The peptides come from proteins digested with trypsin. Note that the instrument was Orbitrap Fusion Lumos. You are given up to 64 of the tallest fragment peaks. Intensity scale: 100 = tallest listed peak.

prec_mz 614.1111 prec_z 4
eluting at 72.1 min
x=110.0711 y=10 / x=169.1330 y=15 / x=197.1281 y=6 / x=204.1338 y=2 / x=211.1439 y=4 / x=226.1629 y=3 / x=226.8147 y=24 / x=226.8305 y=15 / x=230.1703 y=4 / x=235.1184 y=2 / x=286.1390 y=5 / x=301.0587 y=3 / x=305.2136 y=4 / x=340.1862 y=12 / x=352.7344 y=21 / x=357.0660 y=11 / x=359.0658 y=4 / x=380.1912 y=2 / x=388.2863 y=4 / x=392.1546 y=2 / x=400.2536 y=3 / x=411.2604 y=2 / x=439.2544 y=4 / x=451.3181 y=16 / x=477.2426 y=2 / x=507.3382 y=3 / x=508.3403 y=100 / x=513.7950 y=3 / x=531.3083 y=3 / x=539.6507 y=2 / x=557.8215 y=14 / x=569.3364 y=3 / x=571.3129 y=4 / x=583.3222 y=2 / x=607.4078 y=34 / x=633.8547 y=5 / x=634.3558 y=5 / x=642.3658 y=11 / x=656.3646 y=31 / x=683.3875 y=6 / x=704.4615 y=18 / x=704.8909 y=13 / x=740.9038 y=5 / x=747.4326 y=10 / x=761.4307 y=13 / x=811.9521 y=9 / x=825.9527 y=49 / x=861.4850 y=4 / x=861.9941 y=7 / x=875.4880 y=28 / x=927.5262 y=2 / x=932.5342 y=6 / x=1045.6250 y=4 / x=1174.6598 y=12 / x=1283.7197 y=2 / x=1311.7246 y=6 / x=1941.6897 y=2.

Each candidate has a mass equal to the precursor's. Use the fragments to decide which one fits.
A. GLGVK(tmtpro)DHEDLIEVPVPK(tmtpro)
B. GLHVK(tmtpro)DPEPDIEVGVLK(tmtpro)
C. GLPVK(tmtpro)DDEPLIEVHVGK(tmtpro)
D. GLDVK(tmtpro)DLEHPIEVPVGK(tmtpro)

D: GLDVK(tmtpro)DLEHPIEVPVGK(tmtpro). Count of matched b and y ions: 2 for A, 2 for B, 5 for C and 16 for D.

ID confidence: high
Peaks accounted for:
y2	508.34
b12++	825.95
y3	607.41
b9++	656.36
b13++	875.49
y4++	352.73
y4	704.46
y1	451.32
VP-CO internal	169.13
b10++	704.89
b11++	761.43
b8	1174.66
PIE internal	340.19
Imm-H	110.07
VP internal	197.13
b6	932.53
b9	1311.72
b3	286.14
whole tag	305.21
b7	1045.63
PIEV internal	439.25
PI internal	211.14
y1++	226.16
b5-H2O++	400.25
LEH internal	380.19
HP internal	235.12
a9	1283.72
LEHP internal	477.24